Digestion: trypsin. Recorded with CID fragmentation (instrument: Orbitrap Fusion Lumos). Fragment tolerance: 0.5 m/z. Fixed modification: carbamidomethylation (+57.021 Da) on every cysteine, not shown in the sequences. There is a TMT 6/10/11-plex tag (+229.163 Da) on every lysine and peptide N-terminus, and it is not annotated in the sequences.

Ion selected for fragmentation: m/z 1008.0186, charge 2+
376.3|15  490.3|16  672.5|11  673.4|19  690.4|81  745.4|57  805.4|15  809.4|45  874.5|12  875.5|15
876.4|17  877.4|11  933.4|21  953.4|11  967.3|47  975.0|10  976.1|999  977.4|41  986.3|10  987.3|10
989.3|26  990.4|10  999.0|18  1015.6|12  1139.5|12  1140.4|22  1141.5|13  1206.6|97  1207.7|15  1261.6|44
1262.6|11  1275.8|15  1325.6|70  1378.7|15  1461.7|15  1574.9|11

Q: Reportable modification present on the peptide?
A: Yes (oxidation on M3).

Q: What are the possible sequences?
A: {"FIM(+15.99)GDSSVQDQWK": "confident"}

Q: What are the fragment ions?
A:
b2 490.3
y3 690.4
b5 809.4
y5 933.4
y8 1206.6
y8 iso1 1207.7
b10 1325.6

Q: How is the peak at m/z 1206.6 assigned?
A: m/z 1206.6 is y8: the last 8 residues (SSVQDQWK), charge 1+.

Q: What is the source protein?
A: Tyrosine-protein phosphatase non-receptor type 1 (PTPN1, P18031), residues 280 to 292.